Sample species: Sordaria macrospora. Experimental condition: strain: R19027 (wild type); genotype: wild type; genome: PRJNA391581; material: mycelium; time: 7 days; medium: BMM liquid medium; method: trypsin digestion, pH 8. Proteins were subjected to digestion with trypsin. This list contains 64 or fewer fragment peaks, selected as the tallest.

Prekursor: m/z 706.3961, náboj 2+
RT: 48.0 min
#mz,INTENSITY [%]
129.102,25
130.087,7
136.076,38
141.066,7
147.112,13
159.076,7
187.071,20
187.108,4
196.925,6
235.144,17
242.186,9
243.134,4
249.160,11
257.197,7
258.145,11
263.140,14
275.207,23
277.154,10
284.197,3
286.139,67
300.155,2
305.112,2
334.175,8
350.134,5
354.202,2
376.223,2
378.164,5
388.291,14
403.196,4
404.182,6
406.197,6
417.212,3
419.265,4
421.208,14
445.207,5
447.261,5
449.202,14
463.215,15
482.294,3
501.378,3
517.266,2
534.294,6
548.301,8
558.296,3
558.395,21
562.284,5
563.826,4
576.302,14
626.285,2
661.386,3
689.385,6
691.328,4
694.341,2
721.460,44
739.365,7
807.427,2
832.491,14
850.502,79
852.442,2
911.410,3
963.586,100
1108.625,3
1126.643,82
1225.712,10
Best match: ADVYLEYGLIKK
Match confidence: confident
Bond coverage: 10 of 11
Protein match: Amidohydrolase-related domain-containing protein (SMACR_09539, A0A8S9A0V4)
Residues: 139-150
Taxon: Sordaria macrospora
Measured neutral mass: 1410.778 Da
Stretches of unproven order: A1-D2
Peak assignments:
y1+ 147.11
y2+ 275.21
y3+ 388.29
y4+ 501.38
y5+ 558.40
y6+ 721.46
y7+ 850.50
y8+ 963.59
y8++ 482.29
y9+ 1126.64
y9++ 563.83
y10+ 1225.71
b2+ 187.07
b3+ 286.14
b4+ 449.20
b5+ 562.28
b6+ 691.33
b8+ 911.41
y1-H2O+ 129.10
y1-NH3+ 130.09
y2-H2O+ 257.20
y7-H2O+ 832.49
y9-H2O+ 1108.63
a2+ 159.08
a3+ 258.15
a4+ 421.21
a5+ 534.29
internal VY-CO 235.14
internal IK 242.19
internal LE 243.13
internal YL-CO 249.16
internal VY 263.14
internal YL 277.15
internal GLI 284.20
internal YGL 334.18
internal EYG 350.13
internal VYL 376.22
internal DVY 378.16
internal YLE 406.20
internal YGLI 447.26
internal LEYG 463.22
Imm-Y 136.08